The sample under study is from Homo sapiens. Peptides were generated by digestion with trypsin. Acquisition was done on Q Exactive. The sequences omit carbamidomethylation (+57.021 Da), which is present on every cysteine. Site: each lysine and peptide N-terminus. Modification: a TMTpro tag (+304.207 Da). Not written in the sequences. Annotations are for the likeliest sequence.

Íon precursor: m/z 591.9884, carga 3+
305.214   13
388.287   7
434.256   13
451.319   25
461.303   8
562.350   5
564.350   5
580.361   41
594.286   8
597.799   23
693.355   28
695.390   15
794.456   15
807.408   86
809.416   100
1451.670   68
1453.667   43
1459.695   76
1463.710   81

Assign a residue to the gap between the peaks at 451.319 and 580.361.
With a residue mass of 129.043, glutamate (E) matches the gap of 129.042.

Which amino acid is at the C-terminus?
Lysine, i.e. K.

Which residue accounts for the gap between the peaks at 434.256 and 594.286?
The gap amounts to 160.030; the matching residue is cysteine (C) with carbamidomethylation at residue mass 160.031.

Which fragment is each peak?
451.319 -> y1, 580.361 -> y2, 695.390 -> y3, 794.456 -> y4, 434.256 -> b1, 594.286 -> b2, 693.355 -> b3, 597.799 -> b7 2+, 562.350 -> y2-H2O, 305.214 -> whole tag

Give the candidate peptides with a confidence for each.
{"ECVMRVDEK": "99%"}